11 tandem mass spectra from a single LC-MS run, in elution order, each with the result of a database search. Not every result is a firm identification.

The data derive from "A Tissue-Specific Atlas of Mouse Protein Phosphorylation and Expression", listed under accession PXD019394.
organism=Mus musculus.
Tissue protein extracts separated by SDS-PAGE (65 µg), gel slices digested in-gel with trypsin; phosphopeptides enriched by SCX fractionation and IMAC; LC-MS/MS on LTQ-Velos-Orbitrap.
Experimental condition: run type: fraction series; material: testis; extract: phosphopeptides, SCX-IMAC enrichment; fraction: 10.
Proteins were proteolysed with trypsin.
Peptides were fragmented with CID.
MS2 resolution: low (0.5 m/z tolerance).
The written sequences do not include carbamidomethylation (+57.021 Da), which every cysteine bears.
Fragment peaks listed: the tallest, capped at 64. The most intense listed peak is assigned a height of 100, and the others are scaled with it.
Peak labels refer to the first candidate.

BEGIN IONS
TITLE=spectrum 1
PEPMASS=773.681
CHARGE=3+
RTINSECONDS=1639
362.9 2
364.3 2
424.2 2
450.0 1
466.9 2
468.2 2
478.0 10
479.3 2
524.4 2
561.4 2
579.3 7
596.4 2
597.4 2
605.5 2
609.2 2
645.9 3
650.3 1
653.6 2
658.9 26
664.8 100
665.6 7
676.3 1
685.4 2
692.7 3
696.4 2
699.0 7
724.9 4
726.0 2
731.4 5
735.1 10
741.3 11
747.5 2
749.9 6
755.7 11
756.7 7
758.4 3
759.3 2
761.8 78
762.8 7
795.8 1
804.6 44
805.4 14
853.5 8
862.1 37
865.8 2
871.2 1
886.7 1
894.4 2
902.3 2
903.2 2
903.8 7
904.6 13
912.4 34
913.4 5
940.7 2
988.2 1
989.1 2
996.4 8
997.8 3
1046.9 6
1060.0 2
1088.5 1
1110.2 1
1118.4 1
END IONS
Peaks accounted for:
- 524.4: y10++
- 645.9: y13++
- 804.6: y16++
- 862.1: y17++
- 912.4: y18++
- 996.4: y20++
- 664.8: y20+++
- 1046.9: y21++
- 424.2: y4-H2O
- 579.3: b6-H2O
Assignment: EPTPATNGCTGDAN(deam)GHPQAPTPK
How sure: 0.90
Close rivals: EPTPATNGCTGDANGHPQ(deam)APTPK (0.10)
Formula: C95H147N29O37S | Calculated mass: 2318.0233 Da

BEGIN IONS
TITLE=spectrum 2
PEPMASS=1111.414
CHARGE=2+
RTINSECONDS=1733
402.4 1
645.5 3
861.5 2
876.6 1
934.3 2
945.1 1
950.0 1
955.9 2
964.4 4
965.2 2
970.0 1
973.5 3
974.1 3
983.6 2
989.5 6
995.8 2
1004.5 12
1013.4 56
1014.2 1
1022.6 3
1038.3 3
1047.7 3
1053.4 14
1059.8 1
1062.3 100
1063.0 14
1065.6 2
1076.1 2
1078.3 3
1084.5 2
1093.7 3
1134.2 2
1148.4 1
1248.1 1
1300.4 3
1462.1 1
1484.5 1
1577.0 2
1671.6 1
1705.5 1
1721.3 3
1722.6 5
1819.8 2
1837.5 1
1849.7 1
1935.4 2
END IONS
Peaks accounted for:
- 645.5: y5
- 861.5: y7
- 974.1: b8
- 1819.8: b15
- 1038.3: b17++
- 973.5: y8-NH3
- 1484.5: y12-H3PO4
- 1722.6: y14-H3PO4
- 1837.5: y15-H3PO4
- 1134.2: b10-H3PO4
- 1721.3: b15-H3PO4
- 1849.7: b16-H3PO4
- 989.5: b17-H3PO4++
- 1062.3: p-H3PO4++
Assignment: SAKDS(ph)AS(ph)S(ph)EEETDLEKQK
How sure: 0.85
Close rivals: none
Formula: C79H135N22O46P3 | Calculated mass: 2220.8114 Da

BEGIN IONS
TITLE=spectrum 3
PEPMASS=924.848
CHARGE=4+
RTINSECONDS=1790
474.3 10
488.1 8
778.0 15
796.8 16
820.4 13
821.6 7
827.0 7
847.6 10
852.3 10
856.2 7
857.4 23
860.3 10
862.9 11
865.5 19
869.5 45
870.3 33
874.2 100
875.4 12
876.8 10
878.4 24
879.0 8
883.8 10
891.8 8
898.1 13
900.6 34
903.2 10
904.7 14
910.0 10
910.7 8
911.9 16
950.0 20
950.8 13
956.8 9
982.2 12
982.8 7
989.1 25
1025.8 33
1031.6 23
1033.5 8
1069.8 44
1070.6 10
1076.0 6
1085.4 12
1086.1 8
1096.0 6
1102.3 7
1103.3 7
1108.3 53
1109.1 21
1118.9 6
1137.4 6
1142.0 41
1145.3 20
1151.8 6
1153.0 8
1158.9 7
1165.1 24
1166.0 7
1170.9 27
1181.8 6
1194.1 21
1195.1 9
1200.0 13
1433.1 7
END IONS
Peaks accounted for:
- 488.1: y8++
- 856.2: y14++
- 1086.1: y18++
- 778.0: y19+++
- 796.8: y20+++
- 820.4: y21+++
- 1031.6: y26+++
- 1069.8: y27+++
- 1108.3: y28+++
- 1142.0: y29+++
- 1170.9: y30+++
- 1200.0: y31+++
- 879.0: b16++
- 1433.1: y25-H3PO4++
- 900.6: p-H3PO4++++
Assignment: VSSTDDEDTCQAGCTEDDETS(ph)HSDRDIDN(deam)NVK
How sure: 0.10
Close rivals: VSSTDDEDTCQAGCTEDDETS(ph)HSDRDIDNN(deam)VK (0.10); VSSTDDEDTCQ(deam)AGCTEDDETS(ph)HSDRDIDNNVK (0.05); VSSTDDEDTCQAGCTEDDETS(ph)HSDRDIDNNVK at M+1 (0.05)

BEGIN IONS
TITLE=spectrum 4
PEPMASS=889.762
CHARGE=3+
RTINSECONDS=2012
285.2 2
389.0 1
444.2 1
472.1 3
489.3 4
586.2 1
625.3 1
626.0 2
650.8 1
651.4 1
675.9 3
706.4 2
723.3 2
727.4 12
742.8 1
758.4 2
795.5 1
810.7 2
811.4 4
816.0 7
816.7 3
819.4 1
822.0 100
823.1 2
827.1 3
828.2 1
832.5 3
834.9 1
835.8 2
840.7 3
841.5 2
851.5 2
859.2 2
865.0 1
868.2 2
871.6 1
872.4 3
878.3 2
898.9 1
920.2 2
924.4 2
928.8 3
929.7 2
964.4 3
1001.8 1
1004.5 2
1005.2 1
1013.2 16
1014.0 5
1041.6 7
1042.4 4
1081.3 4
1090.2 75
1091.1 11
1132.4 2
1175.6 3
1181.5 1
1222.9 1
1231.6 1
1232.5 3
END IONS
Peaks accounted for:
- 811.4: y9
- 835.8: y19++
- 964.4: y22++
- 1013.2: y23++
- 1041.6: y24++
- 1090.2: y25++
- 727.4: y25+++
- 1175.6: y27++
- 822.0: y28+++
- 489.3: b5
- 872.4: b20++
- 827.1: y19-H2O++
- 472.1: b5-NH3
Assignment: GFP(ox)GNPGPP(ox)GSPGAAGHQGAIGSP(ox)GPAGPR
How sure: 0.25
Close rivals: GFP(ox)GNPGPPGSP(ox)GAAGHQGAIGSP(ox)GPAGPR (0.05)

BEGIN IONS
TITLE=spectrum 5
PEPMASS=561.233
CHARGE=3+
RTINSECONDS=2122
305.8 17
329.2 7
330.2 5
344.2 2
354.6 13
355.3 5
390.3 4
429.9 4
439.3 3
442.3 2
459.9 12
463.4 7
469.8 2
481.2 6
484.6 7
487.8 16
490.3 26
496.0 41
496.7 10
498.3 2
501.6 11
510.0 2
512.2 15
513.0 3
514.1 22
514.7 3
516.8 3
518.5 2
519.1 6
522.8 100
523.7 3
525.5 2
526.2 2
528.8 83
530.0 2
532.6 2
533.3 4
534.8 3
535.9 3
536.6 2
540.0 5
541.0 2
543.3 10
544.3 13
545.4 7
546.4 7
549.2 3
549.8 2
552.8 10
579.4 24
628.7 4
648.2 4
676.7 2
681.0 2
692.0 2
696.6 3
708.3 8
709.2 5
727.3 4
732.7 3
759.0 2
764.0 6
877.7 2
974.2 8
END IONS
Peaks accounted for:
- 329.2: y3
- 496.0: y4
- 974.2: y8
- 487.8: y8++
- 708.3: b5
- 459.9: b7++
- 305.8: b5-H3PO4++
- 354.6: b5++ or b6-H3PO4++
- 501.6: b8-NH3++ or b8-H2O++
- 528.8: p-H3PO4+++
Assignment: RRIS(ph)DPLTS(ph)S(ph)PGR
How sure: 0.65
Close rivals: RRIS(ph)DPLT(ph)SS(ph)PGR (0.25); RRIS(ph)DPLT(ph)S(ph)SPGR (0.05)

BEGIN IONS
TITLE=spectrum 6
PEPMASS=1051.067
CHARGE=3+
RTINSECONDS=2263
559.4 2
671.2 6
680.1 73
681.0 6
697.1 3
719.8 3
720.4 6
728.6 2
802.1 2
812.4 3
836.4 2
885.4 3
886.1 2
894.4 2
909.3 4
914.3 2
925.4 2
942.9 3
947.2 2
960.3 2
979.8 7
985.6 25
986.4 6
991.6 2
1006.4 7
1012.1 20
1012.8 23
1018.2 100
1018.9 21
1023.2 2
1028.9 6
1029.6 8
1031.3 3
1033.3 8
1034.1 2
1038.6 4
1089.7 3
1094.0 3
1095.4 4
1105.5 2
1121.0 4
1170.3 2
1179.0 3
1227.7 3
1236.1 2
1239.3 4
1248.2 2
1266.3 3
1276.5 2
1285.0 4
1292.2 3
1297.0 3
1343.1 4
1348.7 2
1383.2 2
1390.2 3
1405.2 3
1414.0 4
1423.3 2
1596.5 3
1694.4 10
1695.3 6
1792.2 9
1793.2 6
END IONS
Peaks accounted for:
- 1105.5: y11
- 680.1: y13++
- 802.1: y15++
- 885.4: y16++
- 942.9: y17++
- 1028.9: y19++
- 1227.7: y22++
- 1285.0: y23++
- 1414.0: y25++
- 697.1: b6
- 812.4: b7
- 1266.3: b11
- 1792.2: b15
- 1023.2: b17++
- 1095.4: b19++
- 1121.0: y21-H3PO4++
- 1236.1: y23-H3PO4++
- 1694.4: b15-H3PO4
- 1383.2: b26-H3PO4++
- 1018.2: p-H3PO4+++
- 1695.3: b15-H3PO4 13C
- 1793.2: b15 13C
Assignment: AHDEEDDS(ph)DGDDS(ph)EDPRGSSSTEGLVLR at M+1
How sure: 0.98
Close rivals: none
Formula: C116H182N36O63P2 | Calculated mass: 3149.1620 Da

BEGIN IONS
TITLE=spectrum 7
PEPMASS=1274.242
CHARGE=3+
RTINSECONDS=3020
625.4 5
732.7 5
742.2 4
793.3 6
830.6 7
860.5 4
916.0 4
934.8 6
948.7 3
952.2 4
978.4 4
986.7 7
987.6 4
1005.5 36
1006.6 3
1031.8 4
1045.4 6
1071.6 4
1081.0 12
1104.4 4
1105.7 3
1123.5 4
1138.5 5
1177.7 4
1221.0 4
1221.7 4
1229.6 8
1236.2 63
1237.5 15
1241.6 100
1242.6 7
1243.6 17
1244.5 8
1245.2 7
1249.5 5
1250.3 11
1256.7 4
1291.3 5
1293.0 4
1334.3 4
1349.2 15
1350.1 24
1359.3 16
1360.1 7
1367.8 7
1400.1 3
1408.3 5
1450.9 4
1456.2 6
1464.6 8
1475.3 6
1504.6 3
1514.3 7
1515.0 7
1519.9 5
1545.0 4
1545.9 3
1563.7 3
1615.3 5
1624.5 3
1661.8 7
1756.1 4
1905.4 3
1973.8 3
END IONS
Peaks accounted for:
- 793.3: y6
- 1005.5: y8
- 1104.4: y9
- 1464.6: y13
- 732.7: y13++
- 1045.4: y18++
- 1081.0: y19++
- 1138.5: y20++
- 1293.0: y23++
- 1504.6: y26++
- 1123.5: b10
- 916.0: b17++
- 1236.2: b22++
- 1359.3: b25++
- 1349.2: y24++ or y12
- 1241.6: p-H3PO4+++
- 1006.6: y8 13C
Assignment: GTSVMVTHYFLPPDDAVQ(deam)S(ph)DDDSGTVPDYNQLKK
How sure: 0.50
Close rivals: GTSVMVTHYFLPPDDAVQS(ph)DDDSGTVPDYNQLKK at M+1 (0.35)

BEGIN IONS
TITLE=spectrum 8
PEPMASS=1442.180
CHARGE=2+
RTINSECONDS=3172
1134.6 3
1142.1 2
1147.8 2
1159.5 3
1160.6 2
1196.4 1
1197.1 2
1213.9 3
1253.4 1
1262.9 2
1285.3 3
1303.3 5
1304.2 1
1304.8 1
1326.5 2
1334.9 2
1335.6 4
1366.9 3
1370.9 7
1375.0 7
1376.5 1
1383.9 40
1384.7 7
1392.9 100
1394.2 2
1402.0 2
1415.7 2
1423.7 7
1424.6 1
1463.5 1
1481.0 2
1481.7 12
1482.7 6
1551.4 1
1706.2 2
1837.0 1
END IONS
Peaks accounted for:
- 1159.5: y11
- 1481.7: y14
- 1383.9: y24++
- 1366.9: y13-H2O
- 1303.3: b11-H3PO4
- 1392.9: p-H3PO4++
- 1160.6: y11 13C
- 1304.2: b11-H3PO4 13C
- 1482.7: y14 13C
Assignment: DKDDQEWESTS(ph)PPKPTVFISGVIAR at M+1
How sure: 0.35
Close rivals: DKDDQEWES(ph)TSPPKPTVFISGVIAR at M+1 (0.05)

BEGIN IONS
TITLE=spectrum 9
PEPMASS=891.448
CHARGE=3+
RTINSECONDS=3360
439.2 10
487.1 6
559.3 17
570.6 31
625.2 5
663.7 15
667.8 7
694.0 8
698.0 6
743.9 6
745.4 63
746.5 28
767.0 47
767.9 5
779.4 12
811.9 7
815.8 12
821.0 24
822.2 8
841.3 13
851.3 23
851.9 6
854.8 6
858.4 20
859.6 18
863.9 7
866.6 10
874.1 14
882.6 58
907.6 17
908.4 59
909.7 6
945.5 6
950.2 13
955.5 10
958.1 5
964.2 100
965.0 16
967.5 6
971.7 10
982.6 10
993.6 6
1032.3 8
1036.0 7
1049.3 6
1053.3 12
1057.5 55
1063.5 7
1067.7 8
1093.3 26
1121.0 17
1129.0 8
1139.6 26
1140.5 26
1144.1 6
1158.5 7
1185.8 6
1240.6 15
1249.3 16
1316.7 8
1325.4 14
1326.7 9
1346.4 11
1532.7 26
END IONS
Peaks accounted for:
- 559.3: y4
- 745.4: y5
- 858.4: y6
- 1139.6: y9
- 570.6: y9++
- 882.6: y14++
- 982.6: y16++
- 779.4: b7
- 908.4: b8
- 1346.4: b12
- 1532.7: b13
- 767.0: b13++
- 815.8: b14++
- 851.3: b15++
- 907.6: b16++
- 964.2: b17++
- 1057.5: b18++
- 1121.0: b19++
- 1249.3: b21++
- 1240.6: b21-NH3++ or b21-H2O++
- 746.5: y5 13C
Assignment: LTEHQVAEPPEDWPALIWQQQR at M+1
How sure: 0.90
Close rivals: none
Formula: C121H179N33O36 | Calculated mass: 2670.3190 Da

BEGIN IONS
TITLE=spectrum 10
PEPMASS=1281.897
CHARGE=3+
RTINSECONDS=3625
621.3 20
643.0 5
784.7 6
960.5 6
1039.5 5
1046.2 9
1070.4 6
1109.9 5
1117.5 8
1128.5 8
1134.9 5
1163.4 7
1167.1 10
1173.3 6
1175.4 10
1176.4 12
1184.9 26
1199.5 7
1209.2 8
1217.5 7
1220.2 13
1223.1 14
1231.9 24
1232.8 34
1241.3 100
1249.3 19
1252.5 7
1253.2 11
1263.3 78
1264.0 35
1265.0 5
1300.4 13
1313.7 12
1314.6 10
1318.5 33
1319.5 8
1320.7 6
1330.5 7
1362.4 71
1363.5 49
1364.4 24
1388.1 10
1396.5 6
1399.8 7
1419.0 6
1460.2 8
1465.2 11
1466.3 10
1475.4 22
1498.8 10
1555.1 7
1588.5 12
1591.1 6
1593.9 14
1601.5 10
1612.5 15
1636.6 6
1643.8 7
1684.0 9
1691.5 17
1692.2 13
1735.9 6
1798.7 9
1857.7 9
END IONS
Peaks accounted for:
- 621.3: y5
- 1362.4: y11
- 1475.4: y12
- 1588.5: y13
- 1735.9: y14
- 1134.9: y18++
- 1263.3: y20++
- 1313.7: y21++
- 1217.5: b11
- 1318.5: b12
- 1128.5: b19++
- 1184.9: b20++
- 1241.3: b21++
- 1498.8: b25++
- 1612.5: b27++
- 1692.2: b28++
- 1199.5: b11-H2O
- 1300.4: b12-H2O
- 1046.2: b18-NH3++ or b18-H2O++
- 1176.4: b20-NH3++ or b20-H2O++
- 1232.8: b21-H2O++ or b21-NH3++
- 1319.5: b12 13C
- 1363.5: y11 13C
Assignment: RPDTSETEEATTPCPFCQ(deam)FLLPECELLCPGCK
How sure: 0.60
Close rivals: RPDTSETEEATTPCPFCQFLLPECELLCPGCK at M+1 (0.20)

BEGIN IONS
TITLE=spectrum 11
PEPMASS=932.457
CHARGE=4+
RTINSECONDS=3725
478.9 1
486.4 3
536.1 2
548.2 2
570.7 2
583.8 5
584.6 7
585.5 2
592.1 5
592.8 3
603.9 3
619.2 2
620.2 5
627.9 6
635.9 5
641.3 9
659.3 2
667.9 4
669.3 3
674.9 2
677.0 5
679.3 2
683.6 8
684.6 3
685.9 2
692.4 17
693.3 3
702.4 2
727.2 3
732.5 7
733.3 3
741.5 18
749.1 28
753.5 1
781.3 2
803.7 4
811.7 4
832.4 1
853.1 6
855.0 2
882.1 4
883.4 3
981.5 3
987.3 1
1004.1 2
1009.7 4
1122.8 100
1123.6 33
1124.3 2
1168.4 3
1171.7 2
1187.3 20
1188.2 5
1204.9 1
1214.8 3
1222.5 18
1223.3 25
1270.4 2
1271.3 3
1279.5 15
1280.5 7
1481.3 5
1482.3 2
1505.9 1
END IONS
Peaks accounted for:
- 882.1: y15++
- 1009.7: y18++
- 1122.8: y20++
- 749.1: y20+++
- 1187.3: y21++
- 1222.5: y22++
- 1279.5: y23++
- 1168.4: b9
- 641.3: b10++
- 677.0: b11++
- 486.4: b8-H3PO4++
- 627.9: b11-H3PO4++
- 692.4: b12-H3PO4++
- 883.4: b16-H3PO4++
Assignment: LRS(ph)QSECQVLAEPEGVVAADWDILMQPPPRPR at M+2
How sure: 0.55
Close rivals: LRSQS(ph)ECQVLAEPEGVVAADWDILMQPPPRPR at M+2 (0.35)